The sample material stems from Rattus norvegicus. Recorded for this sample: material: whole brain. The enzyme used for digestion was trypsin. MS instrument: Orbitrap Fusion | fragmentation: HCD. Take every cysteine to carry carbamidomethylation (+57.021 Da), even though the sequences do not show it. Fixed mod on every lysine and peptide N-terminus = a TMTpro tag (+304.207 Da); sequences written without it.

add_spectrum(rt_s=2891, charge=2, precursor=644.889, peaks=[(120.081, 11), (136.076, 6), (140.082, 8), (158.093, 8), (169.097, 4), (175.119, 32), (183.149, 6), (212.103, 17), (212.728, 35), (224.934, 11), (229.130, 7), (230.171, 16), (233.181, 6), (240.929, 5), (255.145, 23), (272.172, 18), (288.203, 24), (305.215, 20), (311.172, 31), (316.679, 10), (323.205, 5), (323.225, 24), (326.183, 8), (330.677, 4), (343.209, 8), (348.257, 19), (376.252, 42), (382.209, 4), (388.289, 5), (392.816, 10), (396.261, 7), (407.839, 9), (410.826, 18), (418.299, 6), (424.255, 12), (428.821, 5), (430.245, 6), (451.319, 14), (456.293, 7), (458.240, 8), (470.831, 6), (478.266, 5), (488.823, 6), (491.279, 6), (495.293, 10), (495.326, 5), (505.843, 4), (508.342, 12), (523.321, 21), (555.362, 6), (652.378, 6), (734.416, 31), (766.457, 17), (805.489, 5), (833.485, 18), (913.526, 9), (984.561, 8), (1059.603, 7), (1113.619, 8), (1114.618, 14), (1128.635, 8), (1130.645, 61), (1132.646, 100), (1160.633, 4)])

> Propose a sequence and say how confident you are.
AFPNVIAPR (secure)

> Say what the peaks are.
y1 (175.119), y2 (272.172), y3 (343.209), y4 (456.293), y5 (555.362), y7 (766.457), y8 (913.526), b1 (376.252), b2 (523.321), b4 (734.416), b5 (833.485), y1-NH3 (158.093), y2-NH3 (255.145), y3-NH3 (326.183), y6-NH3 (652.378), a1 (348.257), a2 (495.326), a5 (805.489), internal-PNV (311.172), internal-PNVI (424.255), internal-FPNV (458.240), internal-PNVIA (495.293), imm(F) (120.081), cleaved tag (305.215)

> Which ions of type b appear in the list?
b1, b2, b4 and b5.